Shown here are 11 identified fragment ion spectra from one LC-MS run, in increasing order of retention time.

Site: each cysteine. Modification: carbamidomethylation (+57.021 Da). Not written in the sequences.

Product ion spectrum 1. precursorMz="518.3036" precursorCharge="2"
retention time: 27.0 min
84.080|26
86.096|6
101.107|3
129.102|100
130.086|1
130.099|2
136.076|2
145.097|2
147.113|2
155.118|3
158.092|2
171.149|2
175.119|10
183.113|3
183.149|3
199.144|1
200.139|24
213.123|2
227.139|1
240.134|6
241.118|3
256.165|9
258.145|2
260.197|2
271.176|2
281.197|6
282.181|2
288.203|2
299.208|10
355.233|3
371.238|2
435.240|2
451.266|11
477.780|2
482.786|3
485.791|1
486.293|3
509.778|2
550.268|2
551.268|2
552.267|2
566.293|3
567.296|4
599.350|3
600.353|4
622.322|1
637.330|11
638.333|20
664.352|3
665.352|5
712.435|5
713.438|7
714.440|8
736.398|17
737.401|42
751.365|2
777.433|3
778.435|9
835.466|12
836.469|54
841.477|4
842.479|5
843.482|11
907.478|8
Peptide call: AKVVADYLR picked at isotope +1
Reliability: fairly high
Other candidates: none found
Intensity explained: 56%; Cleavages seen: 7 of 8; Precursor neutral mass: 1034.593 Da (M+1 peak)
Peak assignments: K-NH3 immonium at 84.080, L/I immonium at 86.096, K immonium at 101.107, Y immonium at 136.076, y1-NH3 at 158.092, y1 at 175.119, b2-NH3 at 183.113, b2 at 200.139, y2-NH3 at 271.176, b3-H2O at 281.197, b3-NH3 at 282.181, y2 at 288.203, b3 at 299.208, y3 at 451.266, y4 at 566.293, y4 13C at 567.296, y5 at 637.330, y5 13C at 638.333, y6 at 736.398, y6 13C at 737.401, y7 at 835.466, y7 13C at 836.469, b8-H2O at 842.479, b8-H2O 13C at 843.482

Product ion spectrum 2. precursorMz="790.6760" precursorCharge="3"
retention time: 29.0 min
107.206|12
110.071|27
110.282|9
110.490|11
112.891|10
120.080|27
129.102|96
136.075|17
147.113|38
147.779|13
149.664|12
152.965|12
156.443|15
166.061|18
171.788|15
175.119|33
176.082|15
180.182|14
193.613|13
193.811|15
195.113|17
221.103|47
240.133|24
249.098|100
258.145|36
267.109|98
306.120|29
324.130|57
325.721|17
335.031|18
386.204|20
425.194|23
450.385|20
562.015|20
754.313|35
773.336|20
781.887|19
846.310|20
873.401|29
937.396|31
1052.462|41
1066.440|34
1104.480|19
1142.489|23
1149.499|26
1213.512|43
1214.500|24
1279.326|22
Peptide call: EHGFSVDEKQFEEEM[Oxidation]EQQK
Reliability: fairly high
Other candidates: none found
Intensity explained: 57%; Cleavages seen: 6 of 18; Source protein: Alanine--tRNA ligase (alaS, A0AAD1BIR5); Species: Prevotella intermedia; Precursor neutral mass: 2369.006 Da
Peak assignments: H immonium at 110.071, F immonium at 120.080, y1-H2O at 129.102, y1 at 147.113, b2-H2O at 249.098, y2-NH3 at 258.145, b2 at 267.109, b3-H2O at 306.120, b3 at 324.130, y3-NH3 at 386.204, b7-H2O at 754.313, b13-NH3++ at 773.336, y7-CH4SO at 873.401, y7 at 937.396, y17++ at 1052.462, y8 at 1066.440, y9 at 1213.512

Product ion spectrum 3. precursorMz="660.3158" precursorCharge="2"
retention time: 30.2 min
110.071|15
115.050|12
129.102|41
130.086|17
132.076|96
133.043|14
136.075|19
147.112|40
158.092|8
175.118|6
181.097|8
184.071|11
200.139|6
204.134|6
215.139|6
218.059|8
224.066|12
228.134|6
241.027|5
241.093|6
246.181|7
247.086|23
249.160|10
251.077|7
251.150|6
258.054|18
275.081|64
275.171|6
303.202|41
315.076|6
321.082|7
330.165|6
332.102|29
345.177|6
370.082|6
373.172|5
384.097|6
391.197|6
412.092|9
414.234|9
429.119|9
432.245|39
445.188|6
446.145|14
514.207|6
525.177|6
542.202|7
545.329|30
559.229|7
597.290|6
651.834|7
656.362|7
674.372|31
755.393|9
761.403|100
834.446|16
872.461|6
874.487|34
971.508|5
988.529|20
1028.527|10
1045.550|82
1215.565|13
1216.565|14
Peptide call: NCGNLSEIEGVK
Reliability: high
Other candidates: none found
Intensity explained: 67%; Cleavages seen: 10 of 11; Precursor neutral mass: 1318.617 Da
Peak assignments: y1-H2O at 129.102, y1-NH3 at 130.086, C(cam) immonium at 133.043, y1 at 147.112, internal NL-CO at 200.139, internal CG at 218.059, internal NL at 228.134, y2 at 246.181, a2 at 247.086, b2-NH3 at 258.054, b2 at 275.081, y3 at 303.202, b3-NH3 at 315.076, internal LSE at 330.165, b3 at 332.102, y4-H2O at 414.234, b4-NH3 at 429.119, y4 at 432.245, internal CGNL at 445.188, b4 at 446.145, b5-NH3 at 542.202, y5 at 545.329, b5 at 559.229, y6-H2O at 656.362, y6 at 674.372, y7 at 761.403, y8 at 874.487, y9-NH3 at 971.508, y9 at 988.529, y10-NH3 at 1028.527, y10 at 1045.550

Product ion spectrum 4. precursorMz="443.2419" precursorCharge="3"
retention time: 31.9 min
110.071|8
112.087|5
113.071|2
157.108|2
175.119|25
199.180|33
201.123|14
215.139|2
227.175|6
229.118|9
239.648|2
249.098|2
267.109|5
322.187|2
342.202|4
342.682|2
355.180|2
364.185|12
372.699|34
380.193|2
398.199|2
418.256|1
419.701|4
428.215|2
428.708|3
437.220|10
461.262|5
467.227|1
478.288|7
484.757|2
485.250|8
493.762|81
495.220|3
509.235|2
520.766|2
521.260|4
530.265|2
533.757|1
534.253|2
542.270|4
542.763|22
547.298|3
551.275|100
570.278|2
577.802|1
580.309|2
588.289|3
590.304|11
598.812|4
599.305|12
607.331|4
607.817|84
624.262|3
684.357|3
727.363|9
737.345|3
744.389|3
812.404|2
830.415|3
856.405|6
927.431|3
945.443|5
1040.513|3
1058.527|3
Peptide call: ILDLEHEFRR
Reliability: high
Other candidates: none found
Intensity explained: 89%; Cleavages seen: 8 of 9; Precursor neutral mass: 1326.704 Da
Peak assignments: H immonium at 110.071, R-NH3 immonium at 112.087, y1-H2O at 157.108, y1 at 175.119, a2 at 199.180, internal LD-CO at 201.123, b2 at 227.175, internal LD at 229.118, y3++ at 239.648, internal EH-H2O at 249.098, internal EH at 267.109, b3 at 342.202, y5-NH3++ at 364.185, y5++ at 372.699, internal LEH at 380.193, y6-H2O++ at 428.215, y6-NH3++ at 428.708, y6++ at 437.220, y3-NH3 at 461.262, y3 at 478.288, y7-H2O++ at 484.757, y7-NH3++ at 485.250, y7++ at 493.762, internal DLEH at 495.220, internal LEHE at 509.235, y8-H2O++ at 542.270, y8-NH3++ at 542.763, y8++ at 551.275, internal HEFR at 570.278, y4-NH3 at 590.304, y9-H2O++ at 598.812, y9-NH3++ at 599.305, y4 at 607.331, y9++ at 607.817, y5-NH3 at 727.363, y5 at 744.389, y6-NH3 at 856.405

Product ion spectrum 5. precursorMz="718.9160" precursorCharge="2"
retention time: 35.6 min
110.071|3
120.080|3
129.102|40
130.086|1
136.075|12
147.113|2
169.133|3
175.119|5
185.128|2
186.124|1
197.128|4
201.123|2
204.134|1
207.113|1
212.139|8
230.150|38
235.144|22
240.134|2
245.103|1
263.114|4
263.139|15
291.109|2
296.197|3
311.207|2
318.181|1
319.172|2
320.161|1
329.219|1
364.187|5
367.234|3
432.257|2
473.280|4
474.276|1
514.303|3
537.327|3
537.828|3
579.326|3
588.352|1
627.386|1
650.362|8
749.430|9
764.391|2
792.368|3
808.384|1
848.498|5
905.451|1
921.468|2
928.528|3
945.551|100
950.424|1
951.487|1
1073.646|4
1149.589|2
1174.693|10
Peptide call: YVTKPVVAFISGR
Reliability: high
Other candidates: none found
Intensity explained: 79%; Cleavages seen: 10 of 12; Source protein: Succinate--CoA ligase [ADP-forming] subunit alpha (sucD, A0A0H5B3L8); Species: Prevotella intermedia; Precursor neutral mass: 1435.817 Da
Peak assignments: F immonium at 120.080, Y immonium at 136.075, internal PV-CO at 169.133, y1 at 175.119, internal PV at 197.128, internal VT at 201.123, internal TK-H2O at 212.139, internal TK at 230.150, a2 at 235.144, b2 at 263.139, internal PVV at 296.197, internal VTK-H2O at 311.207, internal VAF at 318.181, y3 at 319.172, internal VTK at 329.219, b3 at 364.187, internal PVVA at 367.234, y4 at 432.257, y9++ at 473.280, b4-H2O at 474.276, internal PVVAF at 514.303, y10++ at 537.327, y10++ 13C at 537.828, y5 at 579.326, internal PVVAFI at 627.386, y6 at 650.362, y7 at 749.430, y8 at 848.498, y9-NH3 at 928.528, y9 at 945.551, y10 at 1073.646, y11 at 1174.693

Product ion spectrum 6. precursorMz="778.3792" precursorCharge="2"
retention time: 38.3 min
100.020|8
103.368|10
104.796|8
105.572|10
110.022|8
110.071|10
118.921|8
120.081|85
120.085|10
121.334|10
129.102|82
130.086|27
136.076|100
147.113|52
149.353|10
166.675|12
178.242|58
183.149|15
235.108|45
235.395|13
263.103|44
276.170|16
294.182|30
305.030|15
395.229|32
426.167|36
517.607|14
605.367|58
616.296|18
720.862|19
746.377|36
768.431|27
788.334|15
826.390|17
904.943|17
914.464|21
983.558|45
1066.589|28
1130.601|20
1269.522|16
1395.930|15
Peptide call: DFYM[Oxidation]SKYPITFK
Reliability: high
Other candidates: none found
Intensity explained: 71%; Cleavages seen: 9 of 11; Precursor neutral mass: 1554.744 Da
Peak assignments: F immonium at 120.081, y1-H2O at 129.102, y1-NH3 at 130.086, Y immonium at 136.076, y1 at 147.113, a2 at 235.108, b2 at 263.103, y2-H2O at 276.170, y2 at 294.182, y3 at 395.229, b3 at 426.167, y5 at 605.367, y11++ at 720.862, prec-CH4SO++ at 746.377, y6 at 768.431, b6 at 788.334, y8 at 983.558, y9-CH4SO at 1066.589, y9 at 1130.601

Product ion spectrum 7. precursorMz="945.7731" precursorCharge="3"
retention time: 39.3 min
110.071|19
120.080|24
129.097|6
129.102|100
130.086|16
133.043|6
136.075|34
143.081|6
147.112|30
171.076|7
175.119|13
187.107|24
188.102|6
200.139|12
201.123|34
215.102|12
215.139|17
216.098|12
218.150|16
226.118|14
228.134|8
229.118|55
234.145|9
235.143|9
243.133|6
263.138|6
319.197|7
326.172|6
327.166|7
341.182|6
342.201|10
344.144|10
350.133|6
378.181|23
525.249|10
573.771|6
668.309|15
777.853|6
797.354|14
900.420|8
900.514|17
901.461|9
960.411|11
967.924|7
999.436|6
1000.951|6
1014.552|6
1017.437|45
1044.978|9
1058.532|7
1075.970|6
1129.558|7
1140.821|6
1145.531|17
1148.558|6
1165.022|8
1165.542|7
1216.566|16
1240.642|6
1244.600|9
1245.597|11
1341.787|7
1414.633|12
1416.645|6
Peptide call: VELTNKSELDDLMDAKSYEEFCAK
Reliability: fairly high
Other candidates: none found
Intensity explained: 48%; Cleavages seen: 10 of 23; Source protein: Glycine cleavage system H protein (gcvH, A0A2G9IEU6); Species: Prevotella intermedia; Precursor neutral mass: 2834.297 Da
Peak assignments: F immonium at 120.080, y1-H2O at 129.102, y1-NH3 at 130.086, C(cam) immonium at 133.043, Y immonium at 136.075, y1 at 147.112, y2-H2O at 200.139, a2 at 201.123, y2 at 218.150, b2 at 229.118, b3 at 342.201, internal LDD at 344.144, y3 at 378.181, y4 at 525.249, b8 at 901.461, y16++ at 967.924, b9 at 1014.552, y18++ at 1075.970, b11 at 1244.600, b11 13C at 1245.597

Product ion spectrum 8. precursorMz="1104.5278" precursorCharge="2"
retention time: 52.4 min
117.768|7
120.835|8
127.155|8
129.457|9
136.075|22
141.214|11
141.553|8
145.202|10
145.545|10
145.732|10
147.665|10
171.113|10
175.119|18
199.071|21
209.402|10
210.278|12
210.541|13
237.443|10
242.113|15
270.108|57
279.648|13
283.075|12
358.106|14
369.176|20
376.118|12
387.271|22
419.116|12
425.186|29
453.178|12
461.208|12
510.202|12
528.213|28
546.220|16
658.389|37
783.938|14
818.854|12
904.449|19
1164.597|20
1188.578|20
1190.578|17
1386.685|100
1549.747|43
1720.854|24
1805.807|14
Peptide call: EMGIDIYPTGGETADVGDLVR
Reliability: fairly high
Other candidates: none found
Intensity explained: 38%; Cleavages seen: 7 of 20; Source protein: Phosphoribosylformylglycinamidine cyclo-ligase (CTI16_03595, A0AAJ3RJ34); Species: Prevotella intermedia; Precursor neutral mass: 2207.041 Da
Peak assignments: Y immonium at 136.075, y1 at 175.119, y3 at 387.271, b5-H2O at 528.213, b5 at 546.220, y6 at 658.389, y12 at 1188.578, y14 at 1386.685, y15 at 1549.747

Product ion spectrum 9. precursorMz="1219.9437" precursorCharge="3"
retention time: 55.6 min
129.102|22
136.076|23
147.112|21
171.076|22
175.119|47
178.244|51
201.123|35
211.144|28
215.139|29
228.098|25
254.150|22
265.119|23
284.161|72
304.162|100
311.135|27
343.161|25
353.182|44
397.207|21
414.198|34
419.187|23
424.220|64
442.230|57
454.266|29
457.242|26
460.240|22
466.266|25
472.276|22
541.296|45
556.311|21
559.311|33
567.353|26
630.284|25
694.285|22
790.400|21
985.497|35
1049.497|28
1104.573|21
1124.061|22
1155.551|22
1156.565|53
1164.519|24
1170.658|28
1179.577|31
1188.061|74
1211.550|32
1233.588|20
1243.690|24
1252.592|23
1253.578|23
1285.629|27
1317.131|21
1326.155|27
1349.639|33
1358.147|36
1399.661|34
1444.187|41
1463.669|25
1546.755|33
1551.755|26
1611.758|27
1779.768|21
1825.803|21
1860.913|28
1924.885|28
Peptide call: STLSAVLTGNPLYTVTDGSAVFNGKDLLEM[Oxidation]GADER
Reliability: fairly high
Other candidates: none found
Intensity explained: 38%; Cleavages seen: 12 of 34; Source protein: Fe-S cluster assembly ATPase SufC (sufC, A0A2D3NC24); Species: Prevotella intermedia; Precursor neutral mass: 3656.809 Da
Peak assignments: Y immonium at 136.076, b2-H2O at 171.076, y1 at 175.119, y5-H2O++ at 265.119, b3-H2O at 284.161, y2 at 304.162, y3 at 419.187, b5-H2O at 442.230, b5 at 460.240, b6-H2O at 541.296, b6 at 559.311, y6-CH4SO at 630.284, y6 at 694.285, y9-CH4SO at 985.497, y9 at 1049.497, y10 at 1164.519, y23++ at 1252.592, y12 at 1349.639, y13 at 1463.669, y14-CH4SO at 1546.755, b19-NH3 at 1860.913, y18 at 1924.885

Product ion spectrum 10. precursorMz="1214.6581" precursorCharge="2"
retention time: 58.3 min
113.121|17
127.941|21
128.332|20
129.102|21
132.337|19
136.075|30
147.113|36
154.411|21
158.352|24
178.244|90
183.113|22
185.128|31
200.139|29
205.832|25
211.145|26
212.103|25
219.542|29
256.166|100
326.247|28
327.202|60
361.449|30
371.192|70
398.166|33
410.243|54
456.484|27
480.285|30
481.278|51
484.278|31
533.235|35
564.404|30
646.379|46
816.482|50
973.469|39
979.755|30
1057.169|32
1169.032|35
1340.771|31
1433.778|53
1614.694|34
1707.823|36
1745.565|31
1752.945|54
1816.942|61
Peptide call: ALAAITAPNADM[Oxidation]ETLLGIVLETGK
Reliability: fairly high
Other candidates: none found
Intensity explained: 31%; Cleavages seen: 7 of 23; Source protein: Hydroxylamine reductase (hcp, A0A2A6EHN5); Species: Prevotella intermedia; Precursor neutral mass: 2427.302 Da
Peak assignments: y1-H2O at 129.102, y1 at 147.113, b2 at 185.128, b3 at 256.166, b4 at 327.202, internal PNAD at 398.166, y6 at 646.379, y8 at 816.482, y17-CH4SO at 1752.945, y17 at 1816.942

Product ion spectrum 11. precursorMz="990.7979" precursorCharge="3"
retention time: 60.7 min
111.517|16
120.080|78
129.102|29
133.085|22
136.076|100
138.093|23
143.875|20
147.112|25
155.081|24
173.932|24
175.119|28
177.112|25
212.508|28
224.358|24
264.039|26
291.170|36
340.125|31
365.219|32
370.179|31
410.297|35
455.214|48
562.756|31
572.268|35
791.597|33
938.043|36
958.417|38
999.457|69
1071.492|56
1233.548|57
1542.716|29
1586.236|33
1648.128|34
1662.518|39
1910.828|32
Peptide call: EQDQNLTEIAYFATIYAYQNNDFAK
Reliability: fairly high
Other candidates: none found
Intensity explained: 40%; Cleavages seen: 6 of 24; Precursor neutral mass: 2969.372 Da
Peak assignments: F immonium at 120.080, y1-H2O at 129.102, Y immonium at 136.076, y1 at 147.112, y3 at 365.219, b8 at 958.417, y8 at 999.457, b9 at 1071.492, y10 at 1233.548

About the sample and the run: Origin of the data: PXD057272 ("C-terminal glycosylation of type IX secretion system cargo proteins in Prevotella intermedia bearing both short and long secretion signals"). The analysed material came from Prevotella intermedia ATCC 25611 = DSM 20706. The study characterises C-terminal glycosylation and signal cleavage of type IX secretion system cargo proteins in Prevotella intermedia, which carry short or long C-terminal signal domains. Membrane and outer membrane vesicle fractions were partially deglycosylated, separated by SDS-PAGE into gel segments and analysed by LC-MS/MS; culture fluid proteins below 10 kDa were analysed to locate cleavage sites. Experimental condition: strain: ATCC 25611; medium: brain-heart infusion and tryptic soy broth with hemin, vitamin K and cysteine; time: 24 h growth. The proteins had been digested by trypsin. Source instrument: Orbitrap Fusion Lumos.